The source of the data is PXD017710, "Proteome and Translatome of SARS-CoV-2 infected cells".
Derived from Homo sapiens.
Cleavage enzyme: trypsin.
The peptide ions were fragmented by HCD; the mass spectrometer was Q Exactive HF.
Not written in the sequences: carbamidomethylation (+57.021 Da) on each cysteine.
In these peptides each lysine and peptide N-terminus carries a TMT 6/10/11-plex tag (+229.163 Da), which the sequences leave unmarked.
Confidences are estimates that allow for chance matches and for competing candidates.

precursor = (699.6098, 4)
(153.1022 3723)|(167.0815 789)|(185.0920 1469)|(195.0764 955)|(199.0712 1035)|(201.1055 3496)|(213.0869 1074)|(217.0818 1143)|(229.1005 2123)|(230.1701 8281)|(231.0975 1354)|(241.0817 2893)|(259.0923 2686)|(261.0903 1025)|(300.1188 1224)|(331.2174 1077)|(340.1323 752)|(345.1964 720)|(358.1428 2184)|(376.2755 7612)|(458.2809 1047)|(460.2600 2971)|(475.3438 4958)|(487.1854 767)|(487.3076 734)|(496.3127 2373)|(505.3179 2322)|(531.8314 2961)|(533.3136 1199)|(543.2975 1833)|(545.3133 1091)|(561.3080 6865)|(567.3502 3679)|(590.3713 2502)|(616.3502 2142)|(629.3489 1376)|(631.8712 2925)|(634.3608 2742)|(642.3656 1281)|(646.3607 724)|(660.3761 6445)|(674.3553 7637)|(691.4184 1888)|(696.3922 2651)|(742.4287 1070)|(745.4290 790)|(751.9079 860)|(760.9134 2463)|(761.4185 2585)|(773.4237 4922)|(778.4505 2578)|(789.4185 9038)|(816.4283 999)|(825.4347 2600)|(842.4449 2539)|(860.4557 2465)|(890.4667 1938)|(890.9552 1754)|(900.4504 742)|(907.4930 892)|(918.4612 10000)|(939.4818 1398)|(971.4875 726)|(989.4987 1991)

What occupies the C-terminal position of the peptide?
Lysine, i.e. K.

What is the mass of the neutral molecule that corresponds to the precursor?
Neutral mass = 4 × (m/z − 1.00728) = 2794.410 Da.

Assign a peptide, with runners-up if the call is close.
TETVEEPMEEEEAAKEEK [0.99]

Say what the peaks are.
201.1055	PM-CO internal
213.0869	ET-H2O internal
229.1005	PM internal
230.1701	intact tag
231.0975	ET internal
241.0817	EE-H2O internal
259.0923	EE internal
261.0903	ME internal
331.2174	b1
340.1323	EPM-H2O internal
358.1428	EPM internal
376.2755	y1
460.2600	b2
487.1854	EEPM internal
487.3076	y2-H2O
496.3127	y4^2
505.3179	y2
531.8314	y5^2
533.3136	a3
543.2975	b3-H2O
561.3080	b3
567.3502	y6^2
616.3502	y3-H2O
631.8712	y7^2
634.3608	y3
642.3656	b4-H2O
660.3761	b4
696.3922	y8^2
751.9079	y9-H2O^2
760.9134	y9^2
761.4185	a5
789.4185	b5
816.4283	y10-H2O^2
825.4347	y10^2
890.4667	a6
890.9552	y11^2
900.4504	b6-H2O
918.4612	b6
939.4818	y12^2
Likely co-fragmented peptide: DLSEVSETTESTDVK, 3+, precursor 700.03. Ions: b2 458.2809, y2 475.3438, b3 545.3133, y3 590.3713, b4 674.3553, y4 691.4184, b5 773.4237, y5 778.4505, b6 860.4557, y6 907.4930, b7 989.4987